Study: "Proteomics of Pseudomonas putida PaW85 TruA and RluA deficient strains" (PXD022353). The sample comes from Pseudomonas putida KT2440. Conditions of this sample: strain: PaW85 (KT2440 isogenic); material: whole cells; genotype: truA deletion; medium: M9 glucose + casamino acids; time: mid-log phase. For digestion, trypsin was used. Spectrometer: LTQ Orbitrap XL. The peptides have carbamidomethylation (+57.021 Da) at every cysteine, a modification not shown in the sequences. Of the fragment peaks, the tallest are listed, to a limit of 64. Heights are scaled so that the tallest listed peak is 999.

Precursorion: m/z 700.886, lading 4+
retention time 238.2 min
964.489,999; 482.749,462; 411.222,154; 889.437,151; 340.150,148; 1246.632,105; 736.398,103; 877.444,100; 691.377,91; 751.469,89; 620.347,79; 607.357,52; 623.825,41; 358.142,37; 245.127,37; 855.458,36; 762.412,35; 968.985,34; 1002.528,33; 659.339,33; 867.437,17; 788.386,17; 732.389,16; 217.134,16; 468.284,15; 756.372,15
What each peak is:
mz,ion
620.347,y5
691.377,y6
762.412,y7
877.444,y8
968.985,y17++
468.284,b5
751.469,b8
Assignment: TPLGVIGIIYESRPNVTIDAASLCLK - very likely, 90%
Modifications: only the fixed ones
Formula: C125H210N32O38S
Monoisotopic mass: 2799.5205 Da
Matched intensity: 15%
Backbone bonds with an ion: 7 of 25
Protein's organism: Pseudomonas putida
Measured neutral mass: 2799.515 Da
Residues the ladder does not order: T1-V5, I6-I8, Y10-I18, S22-K26
Likely also present: LAELDDVVPFLTENELGAR/3 at m/z 701.03, with b7 756.372, y7 788.386, y8 889.437, y11 1246.632